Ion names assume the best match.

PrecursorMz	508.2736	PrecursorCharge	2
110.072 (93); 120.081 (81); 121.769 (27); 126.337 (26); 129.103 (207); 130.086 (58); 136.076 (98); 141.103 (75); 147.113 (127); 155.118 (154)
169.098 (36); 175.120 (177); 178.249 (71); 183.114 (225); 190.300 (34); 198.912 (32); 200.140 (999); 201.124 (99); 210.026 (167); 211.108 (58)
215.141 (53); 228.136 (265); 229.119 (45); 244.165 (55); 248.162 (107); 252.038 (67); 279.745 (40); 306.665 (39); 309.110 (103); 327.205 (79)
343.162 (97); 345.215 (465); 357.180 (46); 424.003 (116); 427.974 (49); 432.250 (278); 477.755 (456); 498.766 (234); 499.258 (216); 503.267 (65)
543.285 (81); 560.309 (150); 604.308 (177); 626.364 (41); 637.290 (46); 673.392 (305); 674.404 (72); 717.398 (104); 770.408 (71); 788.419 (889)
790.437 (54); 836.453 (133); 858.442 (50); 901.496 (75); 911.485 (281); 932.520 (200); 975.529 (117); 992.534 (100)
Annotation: 200.140: a2 | 788.419: y7 | 345.215: y3 | 673.392: y6 | 432.250: y4 | 228.136: b2 | 129.103: y1-H2O | 560.309: y5 | 147.113: y1 | 248.162: y2 | 201.124: int(LD-CO) | 343.162: b3 | 543.285: y5-NH3 | 327.205: y3-H2O | 901.496: y8 | 770.408: y7-H2O | 211.108: b2-NH3 | 130.086: y1-NH3 | 357.180: int(DLQ) | 229.119: int(LD)
Putative peptide: NLDLQSPTK
Probability: 0.99
PTMs: none; Formula: C43H74N12O16; Calculated mass: 1014.5346 Da; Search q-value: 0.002; Observed mass: 1014.533 Da

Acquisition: Taxon: Homo sapiens. Experimental condition: material: BCL6 immunocomplex gel band; extract: BCL6 immunoprecipitation, in-gel trypsin digest; treatment: bait: BCL6. The peptides come from proteins digested with trypsin. These are HCD spectra acquired on Orbitrap Fusion Lumos.